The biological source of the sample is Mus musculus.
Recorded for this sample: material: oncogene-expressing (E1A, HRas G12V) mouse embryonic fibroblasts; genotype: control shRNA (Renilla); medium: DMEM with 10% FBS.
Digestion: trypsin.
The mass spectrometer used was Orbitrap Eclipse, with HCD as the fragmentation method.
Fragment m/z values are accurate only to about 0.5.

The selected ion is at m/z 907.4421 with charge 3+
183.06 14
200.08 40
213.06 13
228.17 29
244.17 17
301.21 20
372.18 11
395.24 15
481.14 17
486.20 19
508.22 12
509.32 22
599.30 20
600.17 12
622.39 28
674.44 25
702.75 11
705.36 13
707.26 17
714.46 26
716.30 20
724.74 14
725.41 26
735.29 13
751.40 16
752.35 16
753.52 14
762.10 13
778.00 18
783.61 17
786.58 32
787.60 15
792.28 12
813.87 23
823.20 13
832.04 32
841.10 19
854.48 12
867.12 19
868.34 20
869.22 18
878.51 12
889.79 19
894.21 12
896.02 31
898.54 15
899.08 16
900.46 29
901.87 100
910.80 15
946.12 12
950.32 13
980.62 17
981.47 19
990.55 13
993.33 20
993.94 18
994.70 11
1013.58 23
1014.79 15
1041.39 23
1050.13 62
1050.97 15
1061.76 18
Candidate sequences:
- NLSGHLLSASDDHTVC[Carbamidomethyl]LWDINAGPK: 99%
Error: +0.8 ppm | Backbone bonds with an ion: 13 of 24 | Observed mass: 2719.304 Da
Labelled peaks: y2 at 244.17, y3 at 301.21, y5 at 486.20, y6 at 599.30, y7 at 714.46, y8 at 900.46, y9 at 1013.58, y17 2+ at 950.32, y19 2+ at 1050.13, y23 3+ at 832.04, b2 at 228.17, b5 at 509.32, b6 at 622.39, b10 at 980.62, b13 2+ at 674.44, b16 2+ at 854.48, b19 2+ at 1061.76, a2 at 200.08, b4 or y4 at 372.18